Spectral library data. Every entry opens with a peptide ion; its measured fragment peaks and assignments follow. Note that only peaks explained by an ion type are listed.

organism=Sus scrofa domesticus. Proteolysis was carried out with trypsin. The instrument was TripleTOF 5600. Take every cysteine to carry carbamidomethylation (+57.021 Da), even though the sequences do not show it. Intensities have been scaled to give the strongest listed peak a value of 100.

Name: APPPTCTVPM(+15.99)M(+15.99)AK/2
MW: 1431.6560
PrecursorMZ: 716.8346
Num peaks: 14
147.110 10 y1
169.095 19 b2
218.145 10 y2
365.188 10 y3
600.788 38 y11-CH4SO 2+
632.795 80 y11 2+
656.307 17 internal PPTCTV
681.315 66 y12 2+
684.836 24 p-CH4SO 2+
824.392 23 b8
969.407 14 y8
1167.520 38 y10
1264.560 100 y11
1297.628 29 y12-CH4SO
Probability: 0.99

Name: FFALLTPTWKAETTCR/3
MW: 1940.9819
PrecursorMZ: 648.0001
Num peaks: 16
120.083 37 immonium F
185.127 15 internal AL
215.141 20 internal LT
267.149 80 a2
295.146 52 b2
366.181 23 b3
416.230 40 internal TWK
625.305 54 y10 2+
666.290 15 y5
788.903 50 y13 2+
824.432 100 y14 2+
865.425 35 y7
1051.494 20 y8
1152.548 26 y9
1249.599 80 y10
1350.647 38 y11
Probability: 0.99

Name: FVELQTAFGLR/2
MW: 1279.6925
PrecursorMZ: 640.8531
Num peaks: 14
120.082 10 immonium F
219.149 47 a2
247.142 23 b2
376.187 33 b3
489.261 5 b4
492.297 13 y4
563.331 26 y5
631.841 6 p-H2O 2+
664.374 45 y6
792.437 47 y7
905.518 46 y8
1016.535 9 y9-H2O
1034.559 100 y9
1133.626 7 y10
Probability: 0.99

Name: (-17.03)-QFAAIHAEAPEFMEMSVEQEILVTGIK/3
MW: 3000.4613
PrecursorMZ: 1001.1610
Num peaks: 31
104.052 7 immonium M
120.079 14 immonium F
209.102 5 internal HA
258.110 8 internal EQ
261.088 6 internal ME
317.220 13 y3
401.180 8 b4
408.161 5 internal EFM
409.184 6 internal HAEA
418.264 28 y4
517.332 14 y5
623.329 5 a6
630.416 19 y6
634.250 7 internal PEFME
648.302 5 b12 2+
651.328 22 b6
722.359 19 b7
743.501 13 y7
851.406 38 b8
922.443 100 b9
983.584 6 y9-NH3
1111.644 6 y10-H2O
1120.547 5 a11
1129.648 44 y10
1148.536 68 b11
1228.722 12 y11
1267.615 6 a12
1295.604 52 b12
1315.750 19 y12
1426.640 11 b13
1446.801 10 y13
Probability: 0.99

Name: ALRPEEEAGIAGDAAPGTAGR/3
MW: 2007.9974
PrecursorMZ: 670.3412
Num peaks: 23
244.092 8 internal AGD
279.655 8 y6 2+
461.246 11 y5
558.300 100 y6
569.301 6 b11 2+
629.336 32 y7
655.327 9 b13 2+
690.845 6 b14 2+
696.369 6 b6
700.380 23 y8
825.413 15 b7
872.424 72 y10
896.444 15 b8
925.472 8 a9
943.462 47 y11
953.467 15 b9
960.482 7 y20-H2O 2+
1038.558 13 a10
1066.555 10 b10
1137.593 6 b11
1309.652 10 b13
1380.675 6 b14
1451.717 10 b15
Probability: 0.99